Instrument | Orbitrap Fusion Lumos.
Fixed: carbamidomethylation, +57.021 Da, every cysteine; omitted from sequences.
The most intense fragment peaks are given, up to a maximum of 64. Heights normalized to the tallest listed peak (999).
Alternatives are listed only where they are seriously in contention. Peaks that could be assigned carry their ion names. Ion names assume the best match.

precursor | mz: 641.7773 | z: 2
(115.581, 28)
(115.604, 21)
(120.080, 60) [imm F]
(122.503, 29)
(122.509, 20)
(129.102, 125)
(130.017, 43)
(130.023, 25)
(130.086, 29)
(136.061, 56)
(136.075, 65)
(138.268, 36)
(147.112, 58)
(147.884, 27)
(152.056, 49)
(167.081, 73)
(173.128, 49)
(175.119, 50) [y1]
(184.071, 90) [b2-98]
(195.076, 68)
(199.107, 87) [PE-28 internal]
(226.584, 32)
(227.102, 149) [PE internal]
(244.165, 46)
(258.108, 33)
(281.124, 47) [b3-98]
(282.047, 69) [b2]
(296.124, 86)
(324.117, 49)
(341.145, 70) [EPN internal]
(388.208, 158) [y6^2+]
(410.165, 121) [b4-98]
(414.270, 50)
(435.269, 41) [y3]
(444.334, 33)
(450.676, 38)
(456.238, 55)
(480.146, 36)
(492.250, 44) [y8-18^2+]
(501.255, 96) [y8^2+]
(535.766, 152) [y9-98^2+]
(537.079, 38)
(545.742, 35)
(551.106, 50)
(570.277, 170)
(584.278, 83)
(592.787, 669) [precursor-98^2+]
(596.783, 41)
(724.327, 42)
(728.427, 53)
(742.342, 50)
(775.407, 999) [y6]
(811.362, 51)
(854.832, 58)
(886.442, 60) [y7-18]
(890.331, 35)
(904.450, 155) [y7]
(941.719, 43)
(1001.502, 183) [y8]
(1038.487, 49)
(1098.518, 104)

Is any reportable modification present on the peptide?
Yes, it bears phosphorylation on S2.

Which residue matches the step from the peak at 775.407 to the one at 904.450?
A residue mass of 129.043, that of glutamate (E), matches the observed gap of 129.043.

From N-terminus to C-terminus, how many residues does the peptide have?
It contains 10 residues.

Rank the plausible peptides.
#1 NS[+79.9663]PEPNEFLR: near certain, 99%

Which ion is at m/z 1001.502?
mz=1001.502; ion=y8; description=the last 8 residues (PEPNEFLR), charge 1+